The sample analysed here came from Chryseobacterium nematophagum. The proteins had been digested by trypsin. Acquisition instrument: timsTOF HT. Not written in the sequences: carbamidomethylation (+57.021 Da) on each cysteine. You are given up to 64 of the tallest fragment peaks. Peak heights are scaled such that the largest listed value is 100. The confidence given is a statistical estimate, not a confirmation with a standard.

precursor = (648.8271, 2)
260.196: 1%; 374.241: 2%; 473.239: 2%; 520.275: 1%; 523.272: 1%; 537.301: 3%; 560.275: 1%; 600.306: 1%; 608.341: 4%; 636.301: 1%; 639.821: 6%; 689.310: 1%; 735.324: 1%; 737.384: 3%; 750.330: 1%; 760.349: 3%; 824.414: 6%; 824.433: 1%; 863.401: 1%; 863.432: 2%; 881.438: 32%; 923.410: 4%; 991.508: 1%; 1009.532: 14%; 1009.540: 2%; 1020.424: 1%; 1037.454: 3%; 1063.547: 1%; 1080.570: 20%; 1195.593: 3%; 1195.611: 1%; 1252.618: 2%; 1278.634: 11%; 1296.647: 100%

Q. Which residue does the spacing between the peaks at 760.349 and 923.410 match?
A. The match is tyrosine (Y): gap 163.061, residue mass 163.063.

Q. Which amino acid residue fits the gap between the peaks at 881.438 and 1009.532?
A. Delta = 128.094; match: lysine (K) (residue mass 128.095).

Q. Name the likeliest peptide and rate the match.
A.
1. TDAKGSEAYNLK (prob. 0.99)

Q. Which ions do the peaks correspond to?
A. y(2) 260.196, y(3) 374.241, b(5) 473.239, y(4)-NH3 520.275, y(4) 537.301, y(5) 608.341, p-H2O^2 639.821, b(7) 689.310, y(6) 737.384, b(8) 760.349, y(7) 824.414, y(8)-H2O 863.432, y(8) 881.438, b(9) 923.410, y(9) 1009.532, b(10)-NH3 1020.424, b(10) 1037.454, y(10)-NH3 1063.547, y(10) 1080.570, y(11) 1195.593, p 1296.647

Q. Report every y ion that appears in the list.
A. y2, y3, y4, y5, y6, y7, y8, y9, y10 and y11.

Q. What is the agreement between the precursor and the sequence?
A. The m/z calculates to 648.8251, so the error is +3.0 ppm.

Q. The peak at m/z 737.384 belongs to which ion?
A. Assignment for m/z 737.384: y(6), i.e. the last 6 residues (EAYNLK), charge 1+.

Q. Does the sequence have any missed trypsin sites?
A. n = 1; after K4.